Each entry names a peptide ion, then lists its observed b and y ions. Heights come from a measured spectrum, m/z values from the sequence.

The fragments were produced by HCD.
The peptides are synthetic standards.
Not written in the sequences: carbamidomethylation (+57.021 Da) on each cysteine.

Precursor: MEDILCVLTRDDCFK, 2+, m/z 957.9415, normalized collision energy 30
1) mz:147.113 ab:223 y(1)
2) mz:261.090 ab:187 b(2)
3) mz:294.181 ab:238 y(2)
4) mz:376.117 ab:999 b(3)
5) mz:454.212 ab:378 y(3)
6) mz:489.201 ab:447 b(4)
7) mz:569.239 ab:272 y(4)
8) mz:602.285 ab:140 b(5)
9) mz:657.302 ab:172 y(10)++
10) mz:684.266 ab:103 y(5)
11) mz:713.844 ab:268 y(11)++
12) mz:762.316 ab:81 b(6)
13) mz:770.387 ab:651 y(12)++
14) mz:827.900 ab:453 y(13)++
15) mz:840.367 ab:161 y(6)
16) mz:861.384 ab:87 b(7)
17) mz:892.421 ab:209 y(14)++
18) mz:941.415 ab:370 y(7)
19) mz:1054.499 ab:562 y(8)
20) mz:1153.567 ab:422 y(9)
21) mz:1231.617 ab:80 b(10)
22) mz:1313.598 ab:917 y(10)
23) mz:1346.644 ab:236 b(11)
24) mz:1426.682 ab:568 y(11)
25) mz:1461.671 ab:399 b(12)
26) mz:1539.766 ab:29 y(12)
27) mz:1621.702 ab:108 b(13)
28) mz:1654.793 ab:71 y(13)
29) mz:1768.770 ab:101 b(14)

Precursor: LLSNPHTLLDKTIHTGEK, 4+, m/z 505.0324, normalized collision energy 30
1) mz:147.113 ab:268 y(1)
2) mz:227.175 ab:329 b(2)
3) mz:286.145 ab:162 y(5)++
4) mz:333.177 ab:52 y(3)
5) mz:393.211 ab:122 y(7)++
6) mz:434.225 ab:188 y(4)
7) mz:457.259 ab:195 y(8)++
8) mz:498.275 ab:208 y(13)+++
9) mz:514.772 ab:44 y(9)++
10) mz:530.626 ab:724 y(14)+++
11) mz:562.318 ab:32 b(15)+++
12) mz:568.641 ab:91 y(15)+++
13) mz:571.283 ab:302 y(5)
14) mz:581.325 ab:27 b(16)+++
15) mz:597.651 ab:821 y(16)+++
16) mz:627.856 ab:95 y(11)++
17) mz:635.346 ab:414 y(17)+++
18) mz:678.380 ab:369 y(12)++
19) mz:684.367 ab:197 y(6)
20) mz:746.910 ab:216 y(13)++
21) mz:763.410 ab:47 b(7)
22) mz:785.415 ab:293 y(7)
23) mz:795.436 ab:999 y(14)++
24) mz:852.457 ab:119 y(15)++
25) mz:895.973 ab:174 y(16)++
26) mz:913.510 ab:48 y(8)
27) mz:1028.537 ab:100 y(9)

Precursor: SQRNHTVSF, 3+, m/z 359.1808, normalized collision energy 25
1) mz:166.086 ab:999 y(1)
2) mz:253.118 ab:78 y(2)
3) mz:312.154 ab:120 b(5)++
4) mz:362.678 ab:520 b(6)++
5) mz:412.212 ab:270 b(7)++
6) mz:455.728 ab:603 b(8)++
7) mz:623.301 ab:87 b(5)

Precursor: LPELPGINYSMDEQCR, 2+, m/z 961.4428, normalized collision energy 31
1) mz:175.119 ab:34 y(1)
2) mz:211.144 ab:143 b(2)
3) mz:340.187 ab:606 b(3)
4) mz:453.271 ab:101 b(4)
5) mz:463.208 ab:31 y(3)
6) mz:592.251 ab:115 y(4)
7) mz:607.345 ab:44 b(6)
8) mz:707.278 ab:25 y(5)
9) mz:720.429 ab:22 b(7)
10) mz:735.311 ab:359 y(12)++
11) mz:791.853 ab:80 y(13)++
12) mz:838.318 ab:52 y(6)
13) mz:904.901 ab:52 y(15)++
14) mz:925.350 ab:129 y(7)
15) mz:1088.414 ab:118 y(8)
16) mz:1202.457 ab:242 y(9)
17) mz:1315.541 ab:41 y(10)
18) mz:1372.562 ab:121 y(11)
19) mz:1469.615 ab:999 y(12)
20) mz:1582.699 ab:46 y(13)
21) mz:1711.741 ab:63 y(14)

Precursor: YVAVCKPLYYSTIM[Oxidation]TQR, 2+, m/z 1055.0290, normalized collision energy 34
1) mz:175.119 ab:104 y(1)
2) mz:263.139 ab:719 b(2)
3) mz:303.178 ab:53 y(2)
4) mz:334.176 ab:999 b(3)
5) mz:404.225 ab:42 y(3)
6) mz:433.245 ab:136 b(4)
7) mz:551.261 ab:31 y(4)
8) mz:593.275 ab:36 b(5)
9) mz:758.895 ab:47 y(12)++
10) mz:818.423 ab:41 b(7)
11) mz:852.424 ab:128 y(7)
12) mz:1015.488 ab:172 y(8)
13) mz:1178.551 ab:115 y(9)
14) mz:1291.635 ab:62 y(10)
15) mz:1388.688 ab:735 y(11)
16) mz:1516.783 ab:73 y(12)
17) mz:1676.813 ab:83 y(13)

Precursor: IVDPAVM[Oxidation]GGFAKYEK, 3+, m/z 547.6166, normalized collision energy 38
1) mz:147.113 ab:710 y(1)
2) mz:213.160 ab:999 b(2)
3) mz:220.113 ab:11 y(3)++
4) mz:276.155 ab:401 y(2)
5) mz:319.679 ab:25 y(5)++
6) mz:328.187 ab:393 b(3)
7) mz:393.213 ab:33 y(6)++
8) mz:421.724 ab:35 y(7)++
9) mz:425.239 ab:16 b(4)
10) mz:439.219 ab:739 y(3)
11) mz:450.235 ab:68 y(8)++
12) mz:496.277 ab:65 b(5)
13) mz:523.752 ab:373 y(9)++
14) mz:567.314 ab:437 y(4)
15) mz:573.287 ab:277 y(10)++
16) mz:595.345 ab:47 b(6)
17) mz:608.805 ab:114 y(11)++
18) mz:638.351 ab:341 y(5)
19) mz:657.332 ab:729 y(12)++
20) mz:683.347 ab:109 b(13)++
21) mz:714.845 ab:59 y(13)++
22) mz:764.379 ab:45 y(14)++
23) mz:785.419 ab:131 y(6)
24) mz:842.441 ab:183 y(7)
25) mz:899.462 ab:883 y(8)
26) mz:1046.498 ab:586 y(9)
27) mz:1145.566 ab:212 y(10)
28) mz:1216.603 ab:122 y(11)
29) mz:1313.656 ab:24 y(12)

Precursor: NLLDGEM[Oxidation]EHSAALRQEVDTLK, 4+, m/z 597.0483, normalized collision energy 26
1) mz:147.113 ab:37 y(1)
2) mz:228.134 ab:155 b(2)
3) mz:341.218 ab:38 b(3)
4) mz:361.245 ab:18 y(3)
5) mz:643.983 ab:254 y(17)+++
6) mz:682.325 ab:627 y(18)+++
7) mz:720.020 ab:999 y(19)+++
8) mz:734.399 ab:45 y(13)++
9) mz:757.714 ab:27 y(20)+++
10) mz:872.438 ab:14 y(15)++
11) mz:965.470 ab:40 y(17)++

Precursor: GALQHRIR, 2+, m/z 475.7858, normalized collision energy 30
1) mz:175.119 ab:999 y(1)
2) mz:242.150 ab:216 b(3)
3) mz:288.203 ab:243 y(2)
4) mz:291.185 ab:78 y(4)++
5) mz:332.188 ab:90 b(6)++
6) mz:411.756 ab:282 y(6)++
7) mz:507.267 ab:133 b(5)
8) mz:581.363 ab:212 y(4)
9) mz:663.369 ab:304 b(6)
10) mz:709.422 ab:107 y(5)
11) mz:776.453 ab:240 b(7)